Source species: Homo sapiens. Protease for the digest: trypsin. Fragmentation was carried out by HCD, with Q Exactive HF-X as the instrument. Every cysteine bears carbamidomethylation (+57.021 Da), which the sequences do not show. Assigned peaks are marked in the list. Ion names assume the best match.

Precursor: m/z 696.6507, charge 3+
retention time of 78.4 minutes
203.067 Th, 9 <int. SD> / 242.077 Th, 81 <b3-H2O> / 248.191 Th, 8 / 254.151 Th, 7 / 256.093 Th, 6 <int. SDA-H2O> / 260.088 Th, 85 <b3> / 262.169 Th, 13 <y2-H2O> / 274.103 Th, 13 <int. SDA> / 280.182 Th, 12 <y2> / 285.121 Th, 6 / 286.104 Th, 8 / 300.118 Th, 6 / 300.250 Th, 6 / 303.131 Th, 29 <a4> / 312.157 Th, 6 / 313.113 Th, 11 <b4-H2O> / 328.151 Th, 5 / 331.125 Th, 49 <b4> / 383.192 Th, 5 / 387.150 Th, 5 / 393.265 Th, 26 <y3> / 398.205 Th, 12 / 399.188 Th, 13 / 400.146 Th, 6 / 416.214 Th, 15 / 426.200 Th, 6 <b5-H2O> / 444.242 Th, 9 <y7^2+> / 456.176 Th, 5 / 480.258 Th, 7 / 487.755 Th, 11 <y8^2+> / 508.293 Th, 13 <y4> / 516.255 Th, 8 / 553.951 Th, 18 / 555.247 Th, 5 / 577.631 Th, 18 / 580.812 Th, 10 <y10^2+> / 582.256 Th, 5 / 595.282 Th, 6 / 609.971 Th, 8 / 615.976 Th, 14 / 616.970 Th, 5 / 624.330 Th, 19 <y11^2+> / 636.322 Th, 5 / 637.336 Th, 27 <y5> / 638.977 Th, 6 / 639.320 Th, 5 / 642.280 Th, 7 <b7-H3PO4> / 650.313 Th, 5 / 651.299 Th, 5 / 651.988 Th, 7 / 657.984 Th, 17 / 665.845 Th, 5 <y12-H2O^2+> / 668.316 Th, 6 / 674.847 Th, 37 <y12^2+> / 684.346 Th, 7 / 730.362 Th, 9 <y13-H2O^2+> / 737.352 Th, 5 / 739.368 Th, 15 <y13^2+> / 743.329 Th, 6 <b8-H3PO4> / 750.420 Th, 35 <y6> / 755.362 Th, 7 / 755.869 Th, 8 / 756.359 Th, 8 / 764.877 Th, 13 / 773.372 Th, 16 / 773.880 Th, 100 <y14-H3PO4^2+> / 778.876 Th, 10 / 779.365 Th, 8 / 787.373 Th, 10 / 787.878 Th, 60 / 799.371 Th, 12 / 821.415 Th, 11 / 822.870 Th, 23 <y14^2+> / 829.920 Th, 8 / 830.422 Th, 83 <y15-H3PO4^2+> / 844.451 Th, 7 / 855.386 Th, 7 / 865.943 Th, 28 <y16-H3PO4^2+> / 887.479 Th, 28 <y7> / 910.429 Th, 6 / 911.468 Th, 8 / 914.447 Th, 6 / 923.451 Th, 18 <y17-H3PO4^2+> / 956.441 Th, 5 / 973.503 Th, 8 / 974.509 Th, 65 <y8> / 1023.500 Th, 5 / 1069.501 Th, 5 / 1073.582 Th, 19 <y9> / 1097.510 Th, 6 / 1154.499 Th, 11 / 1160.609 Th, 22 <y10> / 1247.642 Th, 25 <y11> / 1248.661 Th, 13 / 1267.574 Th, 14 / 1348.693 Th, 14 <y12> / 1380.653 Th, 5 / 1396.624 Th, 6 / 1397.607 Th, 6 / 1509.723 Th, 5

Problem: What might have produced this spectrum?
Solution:
- GSDALS[Phospho]ETSSVSHIEDLEK[Label:2H(4)] [95%]